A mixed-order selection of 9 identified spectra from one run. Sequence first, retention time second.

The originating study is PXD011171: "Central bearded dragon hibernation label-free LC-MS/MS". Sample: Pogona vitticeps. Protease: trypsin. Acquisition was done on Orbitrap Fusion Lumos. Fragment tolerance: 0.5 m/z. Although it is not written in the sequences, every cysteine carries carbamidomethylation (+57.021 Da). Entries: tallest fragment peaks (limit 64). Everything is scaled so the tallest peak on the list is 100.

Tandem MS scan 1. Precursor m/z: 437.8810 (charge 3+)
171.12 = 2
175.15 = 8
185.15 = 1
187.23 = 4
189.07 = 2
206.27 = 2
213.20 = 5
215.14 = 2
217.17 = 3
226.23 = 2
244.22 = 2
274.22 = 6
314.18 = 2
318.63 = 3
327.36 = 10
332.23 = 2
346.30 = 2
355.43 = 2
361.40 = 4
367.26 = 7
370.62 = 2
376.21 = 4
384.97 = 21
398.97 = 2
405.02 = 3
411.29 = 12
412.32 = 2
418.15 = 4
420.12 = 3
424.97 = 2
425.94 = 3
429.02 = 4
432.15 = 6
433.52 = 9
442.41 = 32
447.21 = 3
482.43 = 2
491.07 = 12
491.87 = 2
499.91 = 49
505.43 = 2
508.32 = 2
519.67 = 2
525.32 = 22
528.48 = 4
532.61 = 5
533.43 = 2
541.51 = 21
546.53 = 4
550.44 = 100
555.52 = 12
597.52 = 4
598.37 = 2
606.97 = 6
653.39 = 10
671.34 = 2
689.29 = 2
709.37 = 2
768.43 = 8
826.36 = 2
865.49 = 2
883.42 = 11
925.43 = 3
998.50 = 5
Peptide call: [Acetyl]-GLTDDDKNHVR (prob. 99%)
Ions assigned: 175.15 (y1 +R), 274.22 (y2 +V), 411.29 (y3 +H), 525.32 (y4 +N), 653.39 (y5 +K), 327.36 (y5 2+), 768.43 (y6 +D), 384.97 (y6 2+), 883.42 (y7 +D), 442.41 (y7 2+), 998.50 (y8 +D), 499.91 (y8 2+), 550.44 (y9 2+ +T), 606.97 (y10 2+ +L), 213.20 (b2 +[Acetyl]-GL), 314.18 (b3 +T), 519.67 (b9 2+), 508.32 (y4-NH3), 433.52 (y7-H2O 2+), 541.51 (y9-H2O 2+), 491.07 (y8-H2O 2+ or y8-NH3 2+), 412.32 (y3 isotope)
Elution time: 33.2 minutes

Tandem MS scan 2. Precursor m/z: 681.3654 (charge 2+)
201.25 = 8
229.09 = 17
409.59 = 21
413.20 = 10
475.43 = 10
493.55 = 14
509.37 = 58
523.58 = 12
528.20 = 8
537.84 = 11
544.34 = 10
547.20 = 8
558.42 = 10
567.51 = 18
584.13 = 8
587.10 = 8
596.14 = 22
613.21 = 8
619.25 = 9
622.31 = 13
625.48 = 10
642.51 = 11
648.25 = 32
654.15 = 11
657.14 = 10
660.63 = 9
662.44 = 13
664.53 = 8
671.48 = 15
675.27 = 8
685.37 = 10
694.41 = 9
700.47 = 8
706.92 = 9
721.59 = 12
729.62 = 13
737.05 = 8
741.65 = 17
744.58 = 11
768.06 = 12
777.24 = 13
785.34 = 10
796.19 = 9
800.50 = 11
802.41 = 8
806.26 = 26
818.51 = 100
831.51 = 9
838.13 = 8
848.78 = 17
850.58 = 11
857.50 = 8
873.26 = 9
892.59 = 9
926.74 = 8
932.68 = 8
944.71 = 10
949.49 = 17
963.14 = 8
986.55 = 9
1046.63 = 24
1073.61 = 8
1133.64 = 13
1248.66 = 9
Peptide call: IDSPMPVIPHQK (prob. 99%)
Ions assigned: 509.37 (y4), 622.31 (y5 +I), 721.59 (y6 +V), 818.51 (y7 +P), 949.49 (y8 +M), 475.43 (y8 2+), 1046.63 (y9 +P), 1133.64 (y10 +S), 567.51 (y10 2+), 1248.66 (y11 +D), 229.09 (b2 +ID), 413.20 (b4 +SP), 544.34 (b5 +M), 201.25 (a2)
Elution time: 45.3 minutes

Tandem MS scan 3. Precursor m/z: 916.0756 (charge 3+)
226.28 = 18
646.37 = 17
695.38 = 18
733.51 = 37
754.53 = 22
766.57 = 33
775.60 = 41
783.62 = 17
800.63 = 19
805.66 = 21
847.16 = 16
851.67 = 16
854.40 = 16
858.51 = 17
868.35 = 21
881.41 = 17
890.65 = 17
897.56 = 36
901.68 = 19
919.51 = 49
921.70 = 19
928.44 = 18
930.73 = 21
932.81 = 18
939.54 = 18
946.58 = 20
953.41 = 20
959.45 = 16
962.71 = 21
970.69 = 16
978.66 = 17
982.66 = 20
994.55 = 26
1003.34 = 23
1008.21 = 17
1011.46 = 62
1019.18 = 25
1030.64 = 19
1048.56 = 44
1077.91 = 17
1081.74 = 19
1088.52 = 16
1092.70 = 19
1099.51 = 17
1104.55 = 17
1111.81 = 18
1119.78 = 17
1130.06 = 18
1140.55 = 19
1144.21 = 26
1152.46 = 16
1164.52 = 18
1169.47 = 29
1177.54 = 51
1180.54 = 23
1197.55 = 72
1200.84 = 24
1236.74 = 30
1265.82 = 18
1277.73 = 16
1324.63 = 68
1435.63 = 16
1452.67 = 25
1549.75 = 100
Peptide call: NTHGPGMAMNWPQFEEWSLETQR (prob. 99%)
Ions assigned: 646.37 (y5), 733.51 (y6 +S), 919.51 (y7 +W), 1048.56 (y8 +E), 1177.54 (y9 +E), 1324.63 (y10 +F), 1452.67 (y11 +Q), 1549.75 (y12 +P), 775.60 (y12 2+), 868.35 (y13 2+ +W), 695.38 (b7), 897.56 (b9 +AM), 1011.46 (b10 +N), 1030.64 (y8-H2O), 1180.54 (b11-NH3), 1277.73 (b22-H2O 2+), 766.57 (y12-H2O 2+ or b8), 1197.55 (b11 or y20 2+)
Elution time: 66.1 minutes

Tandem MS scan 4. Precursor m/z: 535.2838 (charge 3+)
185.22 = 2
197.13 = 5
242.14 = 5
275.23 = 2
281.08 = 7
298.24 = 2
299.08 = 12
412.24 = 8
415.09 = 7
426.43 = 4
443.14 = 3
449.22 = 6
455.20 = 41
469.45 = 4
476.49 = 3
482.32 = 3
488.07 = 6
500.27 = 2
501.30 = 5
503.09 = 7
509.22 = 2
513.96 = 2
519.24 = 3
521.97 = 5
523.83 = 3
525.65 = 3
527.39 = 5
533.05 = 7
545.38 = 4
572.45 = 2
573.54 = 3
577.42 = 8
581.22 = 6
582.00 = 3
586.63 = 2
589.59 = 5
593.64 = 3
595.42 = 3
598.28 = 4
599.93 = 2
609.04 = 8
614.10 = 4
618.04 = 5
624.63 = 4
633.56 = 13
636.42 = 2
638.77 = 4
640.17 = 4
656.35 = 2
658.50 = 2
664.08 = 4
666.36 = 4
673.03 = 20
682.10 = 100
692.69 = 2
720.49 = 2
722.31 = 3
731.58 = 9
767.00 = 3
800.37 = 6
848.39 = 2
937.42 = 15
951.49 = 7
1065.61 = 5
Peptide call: AAVPSIKHCLDHGAK (prob. 99%)
Ions assigned: 275.23 (y3 +GAK), 412.24 (y4 +H), 527.39 (y5 +D), 800.37 (y7 +CL), 937.42 (y8 +H), 1065.61 (y9 +K), 633.56 (y11 2+ +SI), 682.10 (y12 2+ +P), 455.20 (y12 3+), 731.58 (y13 2+ +V), 767.00 (y14 2+ +A), 242.14 (b3 +AAV), 509.22 (y5-H2O), 673.03 (y12-H2O 2+)
Elution time: 36.8 minutes

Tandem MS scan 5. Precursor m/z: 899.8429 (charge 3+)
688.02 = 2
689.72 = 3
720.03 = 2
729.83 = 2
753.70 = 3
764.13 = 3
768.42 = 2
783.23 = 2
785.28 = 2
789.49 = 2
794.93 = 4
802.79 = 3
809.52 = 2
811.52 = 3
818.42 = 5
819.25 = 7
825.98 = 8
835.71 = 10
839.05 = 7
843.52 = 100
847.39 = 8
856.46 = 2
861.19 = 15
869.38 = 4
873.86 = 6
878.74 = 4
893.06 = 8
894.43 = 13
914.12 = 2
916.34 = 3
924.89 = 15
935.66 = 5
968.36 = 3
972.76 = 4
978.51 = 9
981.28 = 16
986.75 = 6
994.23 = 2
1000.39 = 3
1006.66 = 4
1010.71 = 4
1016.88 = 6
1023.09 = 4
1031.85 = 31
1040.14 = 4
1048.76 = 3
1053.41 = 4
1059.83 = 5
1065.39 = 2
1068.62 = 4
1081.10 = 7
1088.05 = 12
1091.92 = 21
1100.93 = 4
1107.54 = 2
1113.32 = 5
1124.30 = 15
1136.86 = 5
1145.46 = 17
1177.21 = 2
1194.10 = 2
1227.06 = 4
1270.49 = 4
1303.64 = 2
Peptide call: SASYNLTLTLQKSKRPAPVPTATPR (prob. 99%)
Ions assigned: 1006.66 (y10), 924.89 (y17 2+), 981.28 (y18 2+ +L), 1031.85 (y19 2+ +T), 1088.05 (y20 2+ +L), 1145.46 (y21 2+ +N), 847.39 (y23 3+ +SY)
Elution time: 46.6 minutes

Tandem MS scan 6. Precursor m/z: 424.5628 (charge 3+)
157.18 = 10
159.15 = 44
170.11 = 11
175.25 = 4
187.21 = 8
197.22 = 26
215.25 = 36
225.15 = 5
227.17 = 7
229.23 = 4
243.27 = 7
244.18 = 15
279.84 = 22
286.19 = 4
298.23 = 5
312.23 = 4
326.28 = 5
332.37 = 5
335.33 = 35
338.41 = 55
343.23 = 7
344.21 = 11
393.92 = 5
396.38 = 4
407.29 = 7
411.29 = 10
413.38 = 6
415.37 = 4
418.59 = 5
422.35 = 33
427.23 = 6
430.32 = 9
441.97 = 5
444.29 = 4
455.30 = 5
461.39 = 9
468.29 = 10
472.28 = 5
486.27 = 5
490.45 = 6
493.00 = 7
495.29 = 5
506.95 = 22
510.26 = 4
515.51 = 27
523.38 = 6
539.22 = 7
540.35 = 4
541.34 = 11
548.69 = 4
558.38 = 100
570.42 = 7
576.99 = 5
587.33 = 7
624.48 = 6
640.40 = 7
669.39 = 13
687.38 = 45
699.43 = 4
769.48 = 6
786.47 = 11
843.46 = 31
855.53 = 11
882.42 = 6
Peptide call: EIWGVEPSRAK (prob. 99%)
Ions assigned: 461.39 (y4), 558.38 (y5 +P), 279.84 (y5 2+), 687.38 (y6 +E), 786.47 (y7 +V), 393.92 (y7 2+), 843.46 (y8 +G), 422.35 (y8 2+), 515.51 (y9 2+ +W), 243.27 (b2 +EI), 486.27 (b4 +WG), 444.29 (y4-NH3), 541.34 (y5-NH3), 669.39 (y6-H2O), 335.33 (y6-H2O 2+), 769.48 (y7-NH3), 225.15 (b2-H2O), 411.29 (b3-H2O), 468.29 (b4-H2O), 215.25 (a2), 344.21 (y6 2+ or y9 3+), 159.15 (immonium W)
Elution time: 44.5 minutes

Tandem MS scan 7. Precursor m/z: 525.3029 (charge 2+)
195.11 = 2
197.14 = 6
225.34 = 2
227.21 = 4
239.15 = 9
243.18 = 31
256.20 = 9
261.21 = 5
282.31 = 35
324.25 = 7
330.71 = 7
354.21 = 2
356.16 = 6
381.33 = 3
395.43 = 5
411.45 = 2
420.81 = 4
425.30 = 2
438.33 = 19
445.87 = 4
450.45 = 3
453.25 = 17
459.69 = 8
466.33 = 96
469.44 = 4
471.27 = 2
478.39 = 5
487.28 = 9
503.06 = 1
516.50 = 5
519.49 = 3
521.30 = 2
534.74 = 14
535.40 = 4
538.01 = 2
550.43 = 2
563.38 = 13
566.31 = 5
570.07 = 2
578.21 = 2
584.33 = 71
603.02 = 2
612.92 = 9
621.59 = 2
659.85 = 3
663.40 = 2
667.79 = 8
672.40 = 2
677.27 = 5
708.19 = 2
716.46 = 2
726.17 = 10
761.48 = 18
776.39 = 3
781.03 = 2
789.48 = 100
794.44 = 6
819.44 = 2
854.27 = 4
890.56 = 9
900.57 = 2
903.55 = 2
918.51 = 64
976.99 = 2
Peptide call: VRPIPPEEL (prob. 99%)
Ions assigned: 261.21 (y2 +EL), 487.28 (y4 +PE), 584.33 (y5 +P), 794.44 (y7 +PI), 256.20 (b2 +VR), 466.33 (b4 +PI), 563.38 (b5 +P), 282.31 (b5 2+), 789.48 (b7 +PE), 918.51 (b8 +E), 459.69 (b8 2+), 243.18 (y2-H2O), 566.31 (y5-H2O), 776.39 (y7-H2O), 239.15 (b2-NH3), 438.33 (a4), 535.40 (a5), 761.48 (a7), 890.56 (a8), 516.50 (precursor-H2O 2+)
Elution time: 47.4 minutes

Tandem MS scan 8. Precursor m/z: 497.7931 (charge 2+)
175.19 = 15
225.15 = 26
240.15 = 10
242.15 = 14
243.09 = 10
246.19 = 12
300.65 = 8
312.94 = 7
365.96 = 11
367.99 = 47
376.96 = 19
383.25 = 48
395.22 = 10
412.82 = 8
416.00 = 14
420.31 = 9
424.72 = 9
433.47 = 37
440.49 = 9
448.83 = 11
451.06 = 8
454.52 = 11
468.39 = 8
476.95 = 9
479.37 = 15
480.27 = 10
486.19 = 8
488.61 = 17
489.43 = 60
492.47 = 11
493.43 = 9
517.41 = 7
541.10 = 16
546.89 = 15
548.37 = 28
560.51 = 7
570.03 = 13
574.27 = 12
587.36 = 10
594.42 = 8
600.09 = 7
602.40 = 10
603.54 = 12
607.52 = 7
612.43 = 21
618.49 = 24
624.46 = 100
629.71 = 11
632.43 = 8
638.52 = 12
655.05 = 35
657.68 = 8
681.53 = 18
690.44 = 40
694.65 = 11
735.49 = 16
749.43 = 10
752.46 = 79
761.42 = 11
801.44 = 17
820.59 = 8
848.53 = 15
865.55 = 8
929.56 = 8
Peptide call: [Acetyl]-SIQKIHAR (prob. 99%)
Ions assigned: 175.19 (y1 +R), 246.19 (y2 +A), 383.25 (y3 +H), 624.46 (y5 +KI), 312.94 (y5 2+), 752.46 (y6 +Q), 376.96 (y6 2+), 865.55 (y7 +I), 433.47 (y7 2+), 612.43 (b5), 749.43 (b6 +H), 820.59 (b7 +A), 479.37 (y4-NH3), 607.52 (y5-NH3), 735.49 (y6-NH3), 848.53 (y7-NH3), 225.15 (b2-H2O), 594.42 (b5-H2O)
Elution time: 35.5 minutes

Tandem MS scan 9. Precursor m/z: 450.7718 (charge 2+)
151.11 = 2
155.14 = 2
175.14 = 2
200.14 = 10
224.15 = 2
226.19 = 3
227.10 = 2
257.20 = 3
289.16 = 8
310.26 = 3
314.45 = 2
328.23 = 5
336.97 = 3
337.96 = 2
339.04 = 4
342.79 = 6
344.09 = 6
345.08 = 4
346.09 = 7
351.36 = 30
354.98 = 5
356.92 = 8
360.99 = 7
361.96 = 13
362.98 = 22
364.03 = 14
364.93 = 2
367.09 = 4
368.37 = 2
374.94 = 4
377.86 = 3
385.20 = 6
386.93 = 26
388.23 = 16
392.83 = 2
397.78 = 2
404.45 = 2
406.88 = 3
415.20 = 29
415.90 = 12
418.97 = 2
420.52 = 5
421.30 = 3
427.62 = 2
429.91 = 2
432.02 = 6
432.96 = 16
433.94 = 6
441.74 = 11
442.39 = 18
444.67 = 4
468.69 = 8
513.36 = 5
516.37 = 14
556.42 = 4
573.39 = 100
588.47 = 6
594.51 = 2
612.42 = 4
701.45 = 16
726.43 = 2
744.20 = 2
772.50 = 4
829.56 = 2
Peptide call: AGAKGKVGGR (prob. 99%)
Ions assigned: 175.14 (y1 +R), 289.16 (y3 +GG), 388.23 (y4 +V), 516.37 (y5 +K), 573.39 (y6 +G), 701.45 (y7 +K), 351.36 (y7 2+), 772.50 (y8 +A), 386.93 (y8 2+), 829.56 (y9 +G), 415.20 (y9 2+), 200.14 (b3 +AGA), 328.23 (b4 +K), 385.20 (b5 +G), 513.36 (b6 +K), 612.42 (b7 +V), 726.43 (b9 +GG), 556.42 (y6-NH3), 310.26 (b4-H2O), 441.74 (precursor-H2O 2+)
Elution time: 21.6 minutes